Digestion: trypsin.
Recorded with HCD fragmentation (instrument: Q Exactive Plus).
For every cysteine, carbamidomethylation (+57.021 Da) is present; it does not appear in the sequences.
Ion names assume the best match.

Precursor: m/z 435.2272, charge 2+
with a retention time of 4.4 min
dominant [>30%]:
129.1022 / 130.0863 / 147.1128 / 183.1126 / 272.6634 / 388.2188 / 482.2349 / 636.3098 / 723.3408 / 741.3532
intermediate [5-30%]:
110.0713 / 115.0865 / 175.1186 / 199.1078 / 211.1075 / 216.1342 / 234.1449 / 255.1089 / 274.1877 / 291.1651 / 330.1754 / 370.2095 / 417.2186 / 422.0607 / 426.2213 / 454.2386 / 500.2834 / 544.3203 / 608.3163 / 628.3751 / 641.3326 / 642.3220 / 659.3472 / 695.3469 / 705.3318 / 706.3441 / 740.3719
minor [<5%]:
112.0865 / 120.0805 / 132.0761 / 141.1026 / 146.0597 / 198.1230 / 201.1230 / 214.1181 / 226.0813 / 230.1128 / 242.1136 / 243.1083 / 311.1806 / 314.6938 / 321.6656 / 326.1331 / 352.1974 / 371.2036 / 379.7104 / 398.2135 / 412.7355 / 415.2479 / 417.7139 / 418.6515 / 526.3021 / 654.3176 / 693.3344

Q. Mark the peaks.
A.
112.0865	R-NH3 immonium
129.1022	y_1-H2O
130.0863	y_1-NH3
147.1128	y_1
183.1126	a_2
211.1075	b_2
216.1342	y_2-H2O
234.1449	y_2
242.1136	internal PGS
272.6634	y_5 2+
291.1651	y_3
311.1806	internal RPG
321.6656	y_6-NH3 2+
326.1331	b_3
330.1754	y_6 2+
370.2095	y_4-H2O
371.2036	internal VDR
379.7104	y_7 2+
388.2188	y_4
398.2135	internal RPGS
426.2213	prec-H2O 2+
454.2386	a_4
482.2349	b_4
544.3203	y_5
608.3163	a_6
636.3098	b_6
641.3326	y_6-H2O
642.3220	y_6-NH3
659.3472	y_6
695.3469	a_7
705.3318	b_7-H2O
723.3408	b_7

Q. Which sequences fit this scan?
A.
#1 [-18.0106]-EVDRPGSK, very likely

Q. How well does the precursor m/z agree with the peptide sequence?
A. Against the calculated m/z of 435.2274, the error is -0.5 ppm.